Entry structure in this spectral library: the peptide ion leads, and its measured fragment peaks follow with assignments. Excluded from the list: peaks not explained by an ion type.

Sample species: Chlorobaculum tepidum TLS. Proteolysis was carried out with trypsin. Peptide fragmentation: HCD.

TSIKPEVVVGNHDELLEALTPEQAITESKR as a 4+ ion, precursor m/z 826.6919
m/z 189.086 (I 0.067) (b2); m/z 199.107 (I 0.163) (TP internal); m/z 201.087 (I 0.028) (EA internal); m/z 201.123 (I 0.038) (SI internal); m/z 215.138 (I 0.051) (LT internal); m/z 227.102 (I 0.247) (PE internal); m/z 227.175 (I 0.022) (LL internal); m/z 242.186 (I 0.096) (IK internal); m/z 243.133 (I 0.032) (EL internal); m/z 284.160 (I 0.136) (b3-H2O);
m/z 286.176 (I 0.040) (ALT internal); m/z 302.171 (I 0.030) (b3); m/z 303.214 (I 0.025) (y2); m/z 314.171 (I 0.026) (LEA internal); m/z 326.171 (I 0.102) (PEV internal); m/z 355.161 (I 0.202) (PEQ internal); m/z 390.246 (I 0.078) (y3); m/z 425.240 (I 0.043) (PEVV internal); m/z 426.198 (I 0.074) (PEQA internal); m/z 430.265 (I 0.027) (b4);
m/z 457.756 (I 0.060) (y8-H2O²⁺); m/z 519.287 (I 0.072) (y4); m/z 571.295 (I 0.032) (y10-NH3²⁺); m/z 579.809 (I 0.282) (y10²⁺); m/z 603.310 (I 0.042) (y5-NH3); m/z 620.336 (I 0.351) (y5); m/z 630.332 (I 0.056) (y11²⁺); m/z 688.859 (I 0.045) (b13²⁺); m/z 689.365 (I 0.066) (b13²⁺ isotope); m/z 716.054 (I 0.023) (b20³⁺);
m/z 716.388 (I 0.048) (y6-NH3); m/z 733.419 (I 0.243) (y6); m/z 753.383 (I 0.218) (b14²⁺); m/z 755.428 (I 0.027) (b7); m/z 787.426 (I 0.031) (y7-NH3); m/z 804.456 (I 0.315) (y7); m/z 809.925 (I 0.339) (b15²⁺); m/z 854.495 (I 0.051) (b8); m/z 857.960 (I 0.035) (b16-NH3²⁺); m/z 866.466 (I 0.200) (b16²⁺);
m/z 914.501 (I 0.029) (y8-H2O); m/z 915.492 (I 0.091) (y8-NH3); m/z 921.982 (I 0.028) (b17-H2O²⁺); m/z 922.471 (I 0.029) (b17-NH3²⁺); m/z 930.988 (I 0.297) (b17²⁺); m/z 932.513 (I 0.346) (y8); m/z 953.564 (I 0.023) (b9); m/z 954.564 (I 0.027) (b9 isotope); m/z 957.504 (I 0.022) (b18-H2O²⁺); m/z 957.996 (I 0.028) (b18-NH3²⁺);
m/z 966.506 (I 0.190) (b18²⁺); m/z 967.007 (I 0.321) (b18²⁺ isotope); m/z 1043.539 (I 0.037) (y9-H2O); m/z 1061.557 (I 0.190) (y9); m/z 1064.574 (I 0.025) (b20-H2O²⁺); m/z 1073.568 (I 0.034) (b20²⁺); m/z 1140.600 (I 0.023) (y10-H2O); m/z 1141.591 (I 0.063) (y10-NH3); m/z 1158.610 (I 1.000) (y10); m/z 1259.657 (I 0.124) (y11);
m/z 1372.739 (I 0.035) (y12)
Reliability: 0.99